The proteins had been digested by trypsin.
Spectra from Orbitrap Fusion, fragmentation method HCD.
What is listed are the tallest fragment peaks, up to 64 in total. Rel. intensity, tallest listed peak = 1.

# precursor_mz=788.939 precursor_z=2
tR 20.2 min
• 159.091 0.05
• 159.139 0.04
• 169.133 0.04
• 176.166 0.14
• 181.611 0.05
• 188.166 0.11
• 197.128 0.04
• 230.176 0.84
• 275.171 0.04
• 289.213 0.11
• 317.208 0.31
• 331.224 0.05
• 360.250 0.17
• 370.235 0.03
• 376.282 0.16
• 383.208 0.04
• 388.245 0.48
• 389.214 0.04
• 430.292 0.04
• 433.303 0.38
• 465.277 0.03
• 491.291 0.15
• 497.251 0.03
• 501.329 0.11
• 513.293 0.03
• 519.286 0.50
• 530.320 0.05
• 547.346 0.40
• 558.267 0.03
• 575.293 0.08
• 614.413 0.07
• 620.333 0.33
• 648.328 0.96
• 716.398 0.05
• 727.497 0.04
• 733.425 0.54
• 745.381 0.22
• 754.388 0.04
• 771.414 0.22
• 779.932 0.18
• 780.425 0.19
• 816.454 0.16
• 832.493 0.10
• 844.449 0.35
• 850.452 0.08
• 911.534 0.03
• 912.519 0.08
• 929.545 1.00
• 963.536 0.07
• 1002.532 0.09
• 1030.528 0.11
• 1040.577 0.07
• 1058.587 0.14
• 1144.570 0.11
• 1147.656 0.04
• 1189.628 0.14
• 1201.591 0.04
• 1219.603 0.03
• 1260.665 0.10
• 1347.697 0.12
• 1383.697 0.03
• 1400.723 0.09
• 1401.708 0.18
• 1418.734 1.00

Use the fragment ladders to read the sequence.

The neutral mass calculated from the precursor m/z 788.939 and charge 2+ is 1575.863 Da.

The y ladder begins at 19.018 (water plus a proton) and is read from the C-terminus:
y1 376.282: +357.264 = K(+229.16)
y2 433.303: +57.021 = G
y3 547.346: +114.043 = N
y4 733.425: +186.079 = W
y5 832.493: +99.068 = V
y6 929.545: +97.052 = P
y7 1058.587: +129.042 = E
y8 1189.628: +131.041 = M
y9 1260.665: +71.037 = A
Step from the last y ion to MH+: 316.21 = S with the terminal +229.16

b series (read from the N-terminus; start 1.007, a proton):
b1 317.208: +316.201 = S with the terminal +229.16
b2 388.245: +71.037 = A
b3 519.286: +131.041 = M
b4 648.328: +129.042 = E
b5 745.381: +97.053 = P
b6 844.449: +99.068 = V
b7 1030.528: +186.079 = W
b8 1144.570: +114.042 = N
b9 1201.591: +57.021 = G
What is left from the last b ion to MH+ less water: 357.27 = K(+229.16)

Peptide match [+229.1629]-SAMEPVWNGK[+229.1629]; calc. mass 1575.848 Da.

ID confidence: 99%
Peak assignments: 929.545 (y6) | 648.328 (b4) | 733.425 (y4) | 519.286 (b3) | 388.245 (b2) | 547.346 (y3) | 433.303 (y2) | 844.449 (b6) | 620.333 (a4) | 317.208 (b1) | 745.381 (b5) | 780.425 (parent-NH3 2+) | 779.932 (parent-H2O 2+) | 360.250 (a2) | 816.454 (a6) | 376.282 (y1) | 491.291 (a3) | 1189.628 (y8) | 1058.587 (y7) | 1030.528 (b7) | 289.213 (a1) | 1144.570 (b8) | 832.493 (y5) | 1260.665 (y9) | 1002.532 (a7) | 912.519 (y6-NH3) | 1040.577 (y7-H2O) | 530.320 (y3-NH3) | 159.091 (imm W) | 716.398 (y4-NH3) | 1201.591 (b9) | 169.133 (PV-CO internal) | 197.128 (PV internal) | 383.208 (PVW internal) | 465.277 (y6 2+) | 370.235 (b2-H2O) | 497.251 (PVWN internal)